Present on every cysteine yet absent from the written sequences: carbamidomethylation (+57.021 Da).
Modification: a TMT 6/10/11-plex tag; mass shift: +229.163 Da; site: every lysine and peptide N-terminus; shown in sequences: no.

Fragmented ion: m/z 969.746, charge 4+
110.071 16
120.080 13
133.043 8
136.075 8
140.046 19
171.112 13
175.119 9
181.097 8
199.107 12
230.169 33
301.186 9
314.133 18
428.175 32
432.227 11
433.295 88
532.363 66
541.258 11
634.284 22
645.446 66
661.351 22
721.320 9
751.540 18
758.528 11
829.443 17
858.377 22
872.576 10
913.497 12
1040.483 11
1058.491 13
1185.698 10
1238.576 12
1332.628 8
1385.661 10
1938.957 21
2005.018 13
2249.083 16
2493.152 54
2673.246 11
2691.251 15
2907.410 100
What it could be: {"SDSDSHLSVLDKFDEDEDPTPTDNILVGK": "near certain"}
Mods: only the fixed ones | Molecular formula: C159[13C]12H270N37[15N]3O61 | Calculated monoisotopic mass: 3874.9569 Da | Measured neutral mass: 3874.955 Da
Peaks accounted for: y2+ 433.30; y3+ 532.36; y4+ 645.45; b18+ 2493.15; whole tag 230.17; internal-PTDN 428.18; b6+ 858.38; b4+ 634.28; internal-DPT 314.13; b16+ 2249.08; Imm-H 110.07; b20+ 2691.25; b8+ 1058.49; internal-PT-CO 171.11; b14+ 2005.02; Imm-F 120.08; internal-PT 199.11; b18-NH3++ 1238.58; b8-H2O+ 1040.48; internal-PTDNI 541.26; b20-H2O+ 2673.25; y5+ 758.53; b2+ 432.23; y6+ 872.58; b11+ 1385.66; y9+ 1185.70; b5+ 721.32; internal-PT-H2O 181.10

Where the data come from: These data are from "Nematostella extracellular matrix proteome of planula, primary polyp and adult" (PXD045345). The sample was sourced from Nematostella vectensis. Sample details: material: decellularized mesoglea (extracellular matrix). Proteolysis was carried out with trypsin. Instrument used: Q Exactive.